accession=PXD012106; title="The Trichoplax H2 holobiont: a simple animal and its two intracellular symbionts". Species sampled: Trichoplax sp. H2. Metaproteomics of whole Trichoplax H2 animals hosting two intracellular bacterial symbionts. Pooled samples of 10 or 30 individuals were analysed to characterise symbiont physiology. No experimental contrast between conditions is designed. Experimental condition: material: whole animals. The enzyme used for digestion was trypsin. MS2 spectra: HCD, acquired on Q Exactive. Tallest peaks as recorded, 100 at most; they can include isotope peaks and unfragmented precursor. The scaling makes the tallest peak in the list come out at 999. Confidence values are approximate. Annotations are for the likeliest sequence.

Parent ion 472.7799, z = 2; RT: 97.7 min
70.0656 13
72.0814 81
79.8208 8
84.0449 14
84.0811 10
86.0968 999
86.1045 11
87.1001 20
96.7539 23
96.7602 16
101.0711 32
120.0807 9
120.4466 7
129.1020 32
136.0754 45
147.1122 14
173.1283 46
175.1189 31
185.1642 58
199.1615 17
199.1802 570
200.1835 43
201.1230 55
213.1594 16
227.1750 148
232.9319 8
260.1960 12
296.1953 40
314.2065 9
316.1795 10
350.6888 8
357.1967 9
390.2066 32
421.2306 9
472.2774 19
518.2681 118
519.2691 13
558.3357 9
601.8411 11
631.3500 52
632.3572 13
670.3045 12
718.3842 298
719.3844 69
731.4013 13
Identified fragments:
175.1189	y1 +R
390.2066	y3 +NT
518.2681	y4 +Q
631.3500	y5 +L
316.1795	y5++
718.3842	y6 +S
227.1750	b2 +LL
314.2065	b3 +S
350.6888	y6-H2O++
296.1953	b3-H2O
199.1802	a2
173.1283	int(LS-CO)
201.1230	int(LS)
84.0449	imm(Q-NH3)
86.0968	imm(L/I)
101.0711	imm(Q)
87.1001	imm(L/I) isotope
200.1835	a2 isotope
519.2691	y4 isotope
632.3572	y5 isotope
719.3844	y6 isotope
Candidates:
#1 LLSLQNTR 0.99
Modifications: none
Theoretical neutral mass: 943.5451 Da
Mass error: +0.2 ppm
Protein: Ferritin (TRIADDRAFT_37874, B3RZS9)
Observed mass: 943.545 Da